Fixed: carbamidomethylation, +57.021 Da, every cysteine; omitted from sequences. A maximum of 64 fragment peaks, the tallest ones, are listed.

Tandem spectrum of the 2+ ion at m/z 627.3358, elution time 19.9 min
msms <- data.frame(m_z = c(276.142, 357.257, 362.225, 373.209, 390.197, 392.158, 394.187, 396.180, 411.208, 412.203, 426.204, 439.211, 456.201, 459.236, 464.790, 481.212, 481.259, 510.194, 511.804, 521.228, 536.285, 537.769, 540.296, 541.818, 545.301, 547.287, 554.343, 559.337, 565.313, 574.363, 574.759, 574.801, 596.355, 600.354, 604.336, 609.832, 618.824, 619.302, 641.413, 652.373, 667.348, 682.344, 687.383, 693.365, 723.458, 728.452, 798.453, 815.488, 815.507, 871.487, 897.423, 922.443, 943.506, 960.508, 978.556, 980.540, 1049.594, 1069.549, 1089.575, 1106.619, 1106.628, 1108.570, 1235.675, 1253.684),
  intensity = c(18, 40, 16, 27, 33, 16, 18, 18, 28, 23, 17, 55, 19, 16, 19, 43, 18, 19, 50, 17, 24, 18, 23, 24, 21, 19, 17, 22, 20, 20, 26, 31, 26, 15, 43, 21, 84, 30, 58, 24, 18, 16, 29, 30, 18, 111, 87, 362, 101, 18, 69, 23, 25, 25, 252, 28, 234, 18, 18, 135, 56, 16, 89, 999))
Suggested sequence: FGAYSSQRPLK
ID confidence: 0.99
PTMs: none
Mass error: +0.5 ppm
Share of listed intensity explained: 66%
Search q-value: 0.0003
Neutral mass: 1252.657 Da
Residues whose order the peaks leave open: Q7-R8, P9-K11
Fragment annotation:
1253.684 parent
815.488 y7
978.556 y8
1049.594 y9
1106.619 y10
728.452 y6
798.453 y7-17
618.824 parent-17^2+
641.413 y5
439.211 b4
357.257 y3
411.208 a4
545.301 y10-17^2+
481.259 y8-17^2+
1089.575 y10-17
276.142 b3
459.236 int(SSQR)

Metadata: The sample material stems from Arabidopsis thaliana. Sample details: material: seedlings; time: 10 days; extract: anti-GFP immunoprecipitation. Protease used: trypsin. Spectra were acquired by CID fragmentation; the instrument was timsTOF Pro.